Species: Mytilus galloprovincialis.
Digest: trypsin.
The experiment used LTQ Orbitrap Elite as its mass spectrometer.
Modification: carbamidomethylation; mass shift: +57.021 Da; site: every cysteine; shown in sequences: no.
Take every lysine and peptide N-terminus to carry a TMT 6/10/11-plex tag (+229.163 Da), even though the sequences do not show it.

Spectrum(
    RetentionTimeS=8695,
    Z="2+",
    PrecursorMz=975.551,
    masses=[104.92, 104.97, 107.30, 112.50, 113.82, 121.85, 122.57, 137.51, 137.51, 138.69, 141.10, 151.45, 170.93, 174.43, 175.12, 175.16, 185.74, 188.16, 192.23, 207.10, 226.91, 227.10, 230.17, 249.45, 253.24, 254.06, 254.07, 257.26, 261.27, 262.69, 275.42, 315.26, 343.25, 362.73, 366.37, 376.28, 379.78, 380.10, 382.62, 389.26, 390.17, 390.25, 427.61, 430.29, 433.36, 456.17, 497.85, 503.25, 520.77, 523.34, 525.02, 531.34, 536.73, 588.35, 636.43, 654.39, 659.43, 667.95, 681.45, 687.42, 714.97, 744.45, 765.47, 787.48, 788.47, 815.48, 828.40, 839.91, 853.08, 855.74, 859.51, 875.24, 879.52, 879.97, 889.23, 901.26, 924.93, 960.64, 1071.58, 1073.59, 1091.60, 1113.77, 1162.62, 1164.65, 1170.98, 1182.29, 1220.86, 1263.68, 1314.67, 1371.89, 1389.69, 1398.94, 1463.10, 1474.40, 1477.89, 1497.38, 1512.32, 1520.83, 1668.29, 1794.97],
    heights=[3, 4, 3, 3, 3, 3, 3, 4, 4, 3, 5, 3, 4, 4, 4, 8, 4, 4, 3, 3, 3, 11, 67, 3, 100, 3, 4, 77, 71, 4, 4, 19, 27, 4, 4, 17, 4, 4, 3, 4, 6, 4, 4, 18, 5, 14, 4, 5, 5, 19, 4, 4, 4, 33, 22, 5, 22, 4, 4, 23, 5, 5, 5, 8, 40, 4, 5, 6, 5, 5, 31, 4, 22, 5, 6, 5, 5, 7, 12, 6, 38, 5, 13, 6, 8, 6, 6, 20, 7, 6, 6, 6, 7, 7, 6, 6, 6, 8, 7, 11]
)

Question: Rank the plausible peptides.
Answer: ISTGVTAPDNELFK, 99%

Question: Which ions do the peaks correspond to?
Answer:
230.17 → tag ion
788.47 → b6
1091.60 → y7
588.35 → b4
859.51 → b7
343.25 → b1
687.42 → b5
659.43 → a5
879.52 → y5
636.43 → y3
1263.68 → y9
315.26 → a1
523.34 → y2
430.29 → b2
376.28 → y1
456.17 → internal PDNE
1162.62 → y8
1071.58 → b9
1520.83 → y12
1314.67 → b11
1073.59 → y7-H2O
765.47 → y4
531.34 → b3